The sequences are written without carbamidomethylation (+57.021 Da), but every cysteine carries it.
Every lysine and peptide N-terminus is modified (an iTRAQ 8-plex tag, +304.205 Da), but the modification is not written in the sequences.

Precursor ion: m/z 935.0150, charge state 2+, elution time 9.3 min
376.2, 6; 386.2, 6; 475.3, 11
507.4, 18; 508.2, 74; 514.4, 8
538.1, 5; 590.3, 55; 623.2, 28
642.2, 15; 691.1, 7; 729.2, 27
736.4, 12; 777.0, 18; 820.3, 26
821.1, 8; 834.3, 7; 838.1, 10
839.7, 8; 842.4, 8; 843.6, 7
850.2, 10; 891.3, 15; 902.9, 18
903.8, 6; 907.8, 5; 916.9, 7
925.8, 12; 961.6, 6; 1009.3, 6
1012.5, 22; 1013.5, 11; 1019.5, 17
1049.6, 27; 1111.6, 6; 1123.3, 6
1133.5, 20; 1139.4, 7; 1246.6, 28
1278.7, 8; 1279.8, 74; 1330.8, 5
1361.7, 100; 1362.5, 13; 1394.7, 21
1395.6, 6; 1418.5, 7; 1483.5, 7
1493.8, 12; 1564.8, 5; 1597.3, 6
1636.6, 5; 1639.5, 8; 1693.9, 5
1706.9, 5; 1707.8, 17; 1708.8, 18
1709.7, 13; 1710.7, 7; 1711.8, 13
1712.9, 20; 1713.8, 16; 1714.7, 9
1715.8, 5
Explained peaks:
508.2 y2 +GK
623.2 y3 +D
736.4 y4 +I
850.2 y5 +N
1049.6 y7 +AQ
1279.8 y9 +TE
1394.7 y10 +D
1493.8 y11 +V
376.2 b1 +A
475.3 b2 +V
590.3 b3 +D
820.3 b5 +TE
891.3 b6 +A
1019.5 b7 +Q
1133.5 b8 +N
1246.6 b9 +I
1361.7 b10 +D
1418.5 b11 +G
961.6 y6-NH3
925.8 parent-H2O^2
821.1 b5 13C
1362.5 b10 13C
1395.6 y10 13C
Suggested sequence: AVDTEAQNIDGK - 99%
Error: +2.9 ppm; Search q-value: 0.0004; Species: Saccharomyces cerevisiae; Measured neutral mass: 1868.015 Da

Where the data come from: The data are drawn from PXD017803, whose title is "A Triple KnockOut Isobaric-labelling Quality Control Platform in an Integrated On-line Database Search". organism=Saccharomyces cerevisiae. Proteins were digested with trypsin. Peptides were fragmented with CID. Fragments were measured at unit resolution, so match them within 0.5 m/z.